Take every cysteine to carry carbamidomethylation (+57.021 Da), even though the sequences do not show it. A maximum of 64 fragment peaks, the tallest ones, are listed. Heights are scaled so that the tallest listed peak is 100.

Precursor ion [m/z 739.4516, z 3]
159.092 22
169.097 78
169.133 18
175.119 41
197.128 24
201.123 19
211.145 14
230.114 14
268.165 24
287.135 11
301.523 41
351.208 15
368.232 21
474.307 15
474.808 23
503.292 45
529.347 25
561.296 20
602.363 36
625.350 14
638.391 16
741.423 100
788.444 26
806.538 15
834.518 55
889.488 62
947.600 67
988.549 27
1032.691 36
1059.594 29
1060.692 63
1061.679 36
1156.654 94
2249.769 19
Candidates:
* LGRPTLPVLLPAVTWVGSALR, 99%
Mods: none
Chemical formula: C104H174N28O25
Mass error: +5.6 ppm
Bonds covered: 12 of 20
Protein: NAD-dependent epimerase/dehydratase family protein (OGH68_20755, A0ABY6ICS0)
Assignments: {"y_11": 1156.654, "int PA": 169.097, "b_9": 947.600, "b_10": 1060.692, "y_8": 889.488, "b_8": 834.518, "y_5": 503.292, "y_1": 175.119, "a_10": 1032.691, "y_6": 602.363, "y_10": 1059.594, "y_9": 988.549, "y_7": 788.444, "int PAV": 268.165, "int PV": 197.128, "imm. W": 159.092, "b_7 2+": 368.232, "int VT": 201.123, "int PV-CO": 169.133, "b_6": 638.391, "b_9 2+": 474.307, "int LP": 211.145}

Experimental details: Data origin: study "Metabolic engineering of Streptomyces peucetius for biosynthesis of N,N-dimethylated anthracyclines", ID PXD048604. Species sampled: Streptomyces peucetius subsp. caesius. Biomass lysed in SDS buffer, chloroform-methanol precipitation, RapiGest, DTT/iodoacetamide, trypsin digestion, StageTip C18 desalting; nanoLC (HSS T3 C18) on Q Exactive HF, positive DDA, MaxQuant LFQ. The protease used was trypsin. Instrument: Q Exactive HF, HCD.